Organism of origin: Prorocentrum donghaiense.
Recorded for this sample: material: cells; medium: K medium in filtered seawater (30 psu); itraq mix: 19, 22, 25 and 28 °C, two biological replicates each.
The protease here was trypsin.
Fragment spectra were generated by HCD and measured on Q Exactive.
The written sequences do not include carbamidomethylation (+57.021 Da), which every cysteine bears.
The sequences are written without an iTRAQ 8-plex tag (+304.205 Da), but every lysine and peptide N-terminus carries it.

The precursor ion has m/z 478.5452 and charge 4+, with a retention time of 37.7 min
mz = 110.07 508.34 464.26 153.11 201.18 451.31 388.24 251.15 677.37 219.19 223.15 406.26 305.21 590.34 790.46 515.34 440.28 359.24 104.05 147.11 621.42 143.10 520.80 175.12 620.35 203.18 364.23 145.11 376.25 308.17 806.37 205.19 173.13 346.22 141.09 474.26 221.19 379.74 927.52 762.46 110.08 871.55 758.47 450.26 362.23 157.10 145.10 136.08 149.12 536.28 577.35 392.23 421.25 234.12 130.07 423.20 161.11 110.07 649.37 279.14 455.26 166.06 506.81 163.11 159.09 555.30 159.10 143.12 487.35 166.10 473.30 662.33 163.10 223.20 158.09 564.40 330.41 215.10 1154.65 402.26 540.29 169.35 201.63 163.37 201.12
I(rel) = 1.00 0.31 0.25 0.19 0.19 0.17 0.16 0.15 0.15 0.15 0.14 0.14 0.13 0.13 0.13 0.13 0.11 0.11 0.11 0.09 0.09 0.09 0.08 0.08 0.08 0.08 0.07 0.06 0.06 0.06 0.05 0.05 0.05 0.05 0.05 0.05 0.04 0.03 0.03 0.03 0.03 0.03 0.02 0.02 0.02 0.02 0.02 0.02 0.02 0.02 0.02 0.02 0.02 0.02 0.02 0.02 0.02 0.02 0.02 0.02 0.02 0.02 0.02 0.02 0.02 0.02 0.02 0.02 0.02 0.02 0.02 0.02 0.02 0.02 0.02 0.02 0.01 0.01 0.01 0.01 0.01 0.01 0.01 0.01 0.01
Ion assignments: 451.31 is y1, 508.34 is y2, 621.42 is y3, 758.47 is y4, 379.74 is y4(2+), 871.55 is y5, 406.26 is b1, 620.35 is b3, 677.37 is b4, 790.46 is b5, 927.52 is b6, 464.26 is b6(2+), 520.80 is b7(2+), 577.35 is b8(2+), 455.26 is b6-18(2+), 762.46 is a5, 215.10 is internal-VD, 223.15 is internal-IH-28, 251.15 is internal-IH, 308.17 is internal-GIH, 364.23 is internal-IHI, 421.25 is internal-GIHI, 423.20 is internal-DGIH, 110.07 is immonium H, 305.21 is tag ion
Top candidate: TVDGIHIIHLGK
Conf.: 99%
Modified residues: only the fixed ones; Chemical formula: C73[13C]14H147N23[15N]2O22; Matched intensity: 53%; Precursor neutral mass: 1910.152 Da